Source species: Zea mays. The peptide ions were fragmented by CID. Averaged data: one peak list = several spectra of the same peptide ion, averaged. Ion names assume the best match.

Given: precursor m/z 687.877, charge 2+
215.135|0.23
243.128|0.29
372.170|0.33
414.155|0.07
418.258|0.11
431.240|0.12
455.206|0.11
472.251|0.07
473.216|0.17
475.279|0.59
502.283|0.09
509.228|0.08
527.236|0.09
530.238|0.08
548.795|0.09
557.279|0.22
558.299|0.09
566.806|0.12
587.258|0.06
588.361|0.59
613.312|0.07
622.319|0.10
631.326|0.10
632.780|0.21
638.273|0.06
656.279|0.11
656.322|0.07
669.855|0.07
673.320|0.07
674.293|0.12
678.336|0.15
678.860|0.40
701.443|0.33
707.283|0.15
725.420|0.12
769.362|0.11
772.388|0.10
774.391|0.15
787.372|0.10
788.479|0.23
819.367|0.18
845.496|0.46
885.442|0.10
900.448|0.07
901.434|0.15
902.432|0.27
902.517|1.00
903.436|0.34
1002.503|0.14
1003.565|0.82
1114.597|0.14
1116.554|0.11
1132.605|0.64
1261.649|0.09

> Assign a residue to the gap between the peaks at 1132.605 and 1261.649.
A residue mass of 129.043, that of glutamate (E), matches the observed gap of 129.044.

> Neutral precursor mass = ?
It is 1373.739 Da, since (m/z − 1.00728) × 2 gives that value.

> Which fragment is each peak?
215.135 a2, 243.128 b2, 372.170 b3, 418.258 y4, 455.206 b4-18, 473.216 b4, 475.279 y5, 502.283 y11^2+, 530.238 b5, 558.299 y12-17^2+, 566.806 y12^2+, 587.258 b6, 588.361 y6, 622.319 y13-18^2+, 631.326 y13^2+, 656.279 b7-18, 674.293 b7, 678.860 precursor-18^2+, 701.443 y7, 769.362 b8-18, 787.372 b8, 788.479 y8, 845.496 y9, 900.448 b9, 902.517 y10, 1003.565 y11, 1114.597 y12-18, 1132.605 y12, 1261.649 y13

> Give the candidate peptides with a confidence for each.
LEETGGSIIGGTIK
Estimated probability: 0.99

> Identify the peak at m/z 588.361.
The ion y6 gives the peak at m/z 588.361; it corresponds to the last 6 residues (IGGTIK), charge 1+.

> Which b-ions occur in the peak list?
b2, b3, b4, b5, b6, b7, b8 and b9.

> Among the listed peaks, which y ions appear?
y4, y5, y6, y7, y8, y9, y10, y11, y12 and y13.